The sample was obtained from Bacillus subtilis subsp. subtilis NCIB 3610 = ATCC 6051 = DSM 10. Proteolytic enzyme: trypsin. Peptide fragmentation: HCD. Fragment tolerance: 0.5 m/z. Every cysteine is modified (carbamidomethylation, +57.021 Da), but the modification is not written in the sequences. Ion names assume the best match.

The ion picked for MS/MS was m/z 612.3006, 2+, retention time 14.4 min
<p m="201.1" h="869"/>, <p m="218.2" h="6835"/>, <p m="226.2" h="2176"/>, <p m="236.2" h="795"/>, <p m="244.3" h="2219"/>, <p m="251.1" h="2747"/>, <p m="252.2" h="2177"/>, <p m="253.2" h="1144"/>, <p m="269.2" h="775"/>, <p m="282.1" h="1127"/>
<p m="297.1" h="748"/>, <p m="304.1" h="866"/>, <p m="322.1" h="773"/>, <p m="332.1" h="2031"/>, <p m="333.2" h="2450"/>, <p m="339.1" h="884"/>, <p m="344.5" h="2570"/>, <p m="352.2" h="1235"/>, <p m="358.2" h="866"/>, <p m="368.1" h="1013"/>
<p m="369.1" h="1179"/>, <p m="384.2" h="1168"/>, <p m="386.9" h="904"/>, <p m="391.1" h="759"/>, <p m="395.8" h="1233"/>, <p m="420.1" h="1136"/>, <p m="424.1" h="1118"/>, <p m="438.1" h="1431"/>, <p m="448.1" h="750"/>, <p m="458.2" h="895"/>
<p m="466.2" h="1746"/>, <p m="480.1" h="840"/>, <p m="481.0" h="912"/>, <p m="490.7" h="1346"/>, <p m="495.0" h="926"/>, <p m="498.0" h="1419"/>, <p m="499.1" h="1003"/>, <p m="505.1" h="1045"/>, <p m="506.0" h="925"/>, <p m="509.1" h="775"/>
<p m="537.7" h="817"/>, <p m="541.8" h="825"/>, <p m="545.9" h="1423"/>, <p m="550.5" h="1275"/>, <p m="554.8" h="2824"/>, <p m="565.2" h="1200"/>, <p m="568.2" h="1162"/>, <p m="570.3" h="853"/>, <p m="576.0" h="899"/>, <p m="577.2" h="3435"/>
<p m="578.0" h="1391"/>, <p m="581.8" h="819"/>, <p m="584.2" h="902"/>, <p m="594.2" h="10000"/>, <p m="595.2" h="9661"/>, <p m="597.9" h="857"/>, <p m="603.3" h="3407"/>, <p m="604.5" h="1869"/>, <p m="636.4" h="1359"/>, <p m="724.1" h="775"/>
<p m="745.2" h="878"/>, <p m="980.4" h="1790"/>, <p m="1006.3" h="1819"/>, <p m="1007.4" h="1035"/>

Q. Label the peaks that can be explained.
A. 218.2 y2 | 333.2 y3 | 505.1 y5 | 636.4 y6 | 980.4 y9 | 554.8 y10²⁺ | 244.3 b2 | 1006.3 b9 | 226.2 b2-H2O | 570.3 b5-H2O | 603.3 p-H2O²⁺ | 1007.4 b9 M+1

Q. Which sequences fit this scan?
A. DKTDKMTADAK
ID confidence: almost certain
Lower-ranked matches: none